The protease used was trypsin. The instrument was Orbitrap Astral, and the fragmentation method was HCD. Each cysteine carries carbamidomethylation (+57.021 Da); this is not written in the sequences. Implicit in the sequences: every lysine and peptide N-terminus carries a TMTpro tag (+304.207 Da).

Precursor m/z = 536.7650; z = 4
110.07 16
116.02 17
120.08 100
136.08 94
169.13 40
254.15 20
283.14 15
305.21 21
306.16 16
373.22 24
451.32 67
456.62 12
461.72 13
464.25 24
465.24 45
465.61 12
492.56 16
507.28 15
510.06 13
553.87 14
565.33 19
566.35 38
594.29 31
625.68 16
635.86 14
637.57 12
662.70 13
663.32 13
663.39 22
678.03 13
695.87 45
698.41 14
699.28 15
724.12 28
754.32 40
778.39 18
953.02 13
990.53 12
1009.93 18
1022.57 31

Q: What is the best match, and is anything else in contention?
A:
1. CECPVGFFYNDK, probability 0.99

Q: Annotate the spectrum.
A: 120.08 (imm. F), 136.08 (imm. Y), 254.15 (int PVG), 305.21 (tag ion), 451.32 (y1), 465.24 (b1), 566.35 (y2), 594.29 (b2), 695.87 (y9^2), 754.32 (b3), 990.53 (y5)

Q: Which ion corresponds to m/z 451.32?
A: Ion y1 is the peak at m/z 451.32: the last residue (K), charge 1+.

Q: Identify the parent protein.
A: Fibrillin-1 (FBN1, P35555), residues 1791 to 1802.

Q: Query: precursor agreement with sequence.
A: Error in ppm: -2.6 (calculated m/z 536.7664).

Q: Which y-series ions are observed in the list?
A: y1, y2, y5 and y9.